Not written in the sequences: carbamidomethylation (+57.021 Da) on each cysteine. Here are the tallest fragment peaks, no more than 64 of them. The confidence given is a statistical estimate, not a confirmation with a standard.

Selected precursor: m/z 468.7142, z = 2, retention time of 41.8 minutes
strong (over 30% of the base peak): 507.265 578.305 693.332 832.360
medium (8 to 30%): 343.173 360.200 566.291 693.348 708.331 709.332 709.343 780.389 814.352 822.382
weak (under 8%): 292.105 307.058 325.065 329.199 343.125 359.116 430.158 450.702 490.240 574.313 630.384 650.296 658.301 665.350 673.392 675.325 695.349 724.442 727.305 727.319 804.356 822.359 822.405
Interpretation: NEDAFNAR (very high, 99%)
Molecular formula: C38H57N13O15
Calculated monoisotopic mass: 935.4097 Da
Error: +4.4 ppm
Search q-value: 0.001
Protein: Minor head protein (A0AB39AIH1)
Termini: one end was not made by the enzyme
Residues the ladder does not order: N6-R8
Interpreted peaks: y3-NH3+ = 343.17; b3+ = 359.12; y3+ = 360.20; b4+ = 430.16; y4-NH3+ = 490.24; y4+ = 507.27; y5+ = 578.31; y6-H2O+ = 675.33; y6+ = 693.33; y7-H2O+ = 804.36; y7+ = 822.38

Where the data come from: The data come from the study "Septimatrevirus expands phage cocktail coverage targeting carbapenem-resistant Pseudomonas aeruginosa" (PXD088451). The proteins had been digested by trypsin. Data were collected on timsTOF HT.